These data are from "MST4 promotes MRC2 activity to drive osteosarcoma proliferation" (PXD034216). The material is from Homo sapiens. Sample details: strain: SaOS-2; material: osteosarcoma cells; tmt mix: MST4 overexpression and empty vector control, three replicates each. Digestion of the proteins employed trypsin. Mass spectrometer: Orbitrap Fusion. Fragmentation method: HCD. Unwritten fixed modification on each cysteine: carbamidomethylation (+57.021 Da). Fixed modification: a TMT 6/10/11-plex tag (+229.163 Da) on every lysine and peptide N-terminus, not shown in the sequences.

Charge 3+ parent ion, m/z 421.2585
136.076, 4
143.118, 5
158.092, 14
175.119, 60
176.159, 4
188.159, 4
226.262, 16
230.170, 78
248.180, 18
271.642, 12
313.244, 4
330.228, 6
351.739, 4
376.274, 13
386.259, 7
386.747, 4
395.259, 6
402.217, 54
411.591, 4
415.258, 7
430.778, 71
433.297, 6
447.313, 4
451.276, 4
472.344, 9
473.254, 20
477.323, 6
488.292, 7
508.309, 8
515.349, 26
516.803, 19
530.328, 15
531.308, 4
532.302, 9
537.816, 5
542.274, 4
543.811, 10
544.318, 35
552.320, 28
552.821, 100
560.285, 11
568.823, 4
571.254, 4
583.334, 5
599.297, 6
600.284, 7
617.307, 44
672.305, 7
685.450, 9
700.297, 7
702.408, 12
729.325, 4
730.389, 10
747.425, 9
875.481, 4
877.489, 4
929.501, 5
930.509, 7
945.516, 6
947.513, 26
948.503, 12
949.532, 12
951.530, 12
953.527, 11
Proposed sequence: GDASGLKR (very strong)
PTMs: only the fixed ones; Monoisotopic mass: 1260.7556 Da; Mass error: -1.5 ppm; Protein match: Mitochondrial import receptor subunit TOM70 (TOMM70, O94826); Taxon: Homo sapiens; Observed mass: 1260.754 Da
What each peak is:
175.119 y1 +R
351.739 y4 2+ +GLK
395.259 y5 2+ +S
430.778 y6 2+ +A
488.292 y7 2+ +D
402.217 b2 +GD
473.254 b3 +A
560.285 b4 +S
617.307 b5 +G
730.389 b6 +L
158.092 y1-NH3
515.349 y2-NH3
685.450 y4-NH3
386.747 y5-NH3 2+
542.274 b4-H2O
599.297 b5-H2O
415.258 precursor-H2O 3+
230.170 tag ion